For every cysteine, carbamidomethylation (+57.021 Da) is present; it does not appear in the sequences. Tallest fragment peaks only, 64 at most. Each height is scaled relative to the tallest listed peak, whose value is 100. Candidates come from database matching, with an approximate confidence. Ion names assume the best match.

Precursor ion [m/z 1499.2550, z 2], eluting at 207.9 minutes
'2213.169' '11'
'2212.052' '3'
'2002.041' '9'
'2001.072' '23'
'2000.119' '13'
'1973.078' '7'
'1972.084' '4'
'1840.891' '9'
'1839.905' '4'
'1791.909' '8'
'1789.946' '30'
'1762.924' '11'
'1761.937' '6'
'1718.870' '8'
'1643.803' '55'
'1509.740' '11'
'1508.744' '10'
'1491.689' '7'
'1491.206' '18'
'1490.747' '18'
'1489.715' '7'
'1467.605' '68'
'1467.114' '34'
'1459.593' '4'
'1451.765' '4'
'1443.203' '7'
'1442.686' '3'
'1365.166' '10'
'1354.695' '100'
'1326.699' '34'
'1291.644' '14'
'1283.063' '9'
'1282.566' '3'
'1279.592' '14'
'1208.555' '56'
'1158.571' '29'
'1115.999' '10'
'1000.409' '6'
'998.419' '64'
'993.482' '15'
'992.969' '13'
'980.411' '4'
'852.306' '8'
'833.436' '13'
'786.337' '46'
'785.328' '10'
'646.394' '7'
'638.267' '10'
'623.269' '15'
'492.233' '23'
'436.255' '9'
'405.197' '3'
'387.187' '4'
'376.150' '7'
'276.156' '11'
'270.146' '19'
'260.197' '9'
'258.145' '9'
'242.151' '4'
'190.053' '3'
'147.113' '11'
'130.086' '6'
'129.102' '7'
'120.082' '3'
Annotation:
* 147.113 = y(1)
* 276.156 = y(2)
* 405.197 = y(3)
* 492.233 = y(4)
* 623.269 = y(5)
* 786.337 = y(6)
* 998.419 = y(8)
* 1208.555 = y(10)
* 1279.592 = y(11)
* 1489.715 = y(13)
* 1643.803 = y(15)
* 1839.905 = y(17)
* 270.146 = b(3)
* 833.436 = b(7)
* 1158.571 = b(11)
* 1354.695 = b(13)
* 1451.765 = b(14)
* 1789.946 = b(18)
* 129.102 = y(1)-H2O
* 130.086 = y(1)-NH3
* 258.145 = y(2)-H2O
* 387.187 = y(3)-H2O
* 980.411 = y(8)-H2O
* 242.151 = a(3)
* 1326.699 = a(13)
* 1490.747 = parent-NH3^2
* 376.150 = internal-PDY
* 436.255 = internal-PGPLA
* 120.082 = immonium F
Likeliest peptide: [+42.0106]-AGVFPYRGPGNPVPGPLAPLPDYMSEEK (0.99)
Mods: acetylation on the N-terminus; From protein: Pre-mRNA-processing-splicing factor 8 (PRPF8, Q6P2Q9); Observed mass: 2996.495 Da; Order taken from the database: A1-V3, F4-R7, G8-N11, P12-V13, P16-L17, P19-L20, P21-D22

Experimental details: Derived from Homo sapiens. Conditions of this sample: method: Q Exactive, LC-MS/MS. The proteins had been digested by trypsin. Ions fragmented via HCD.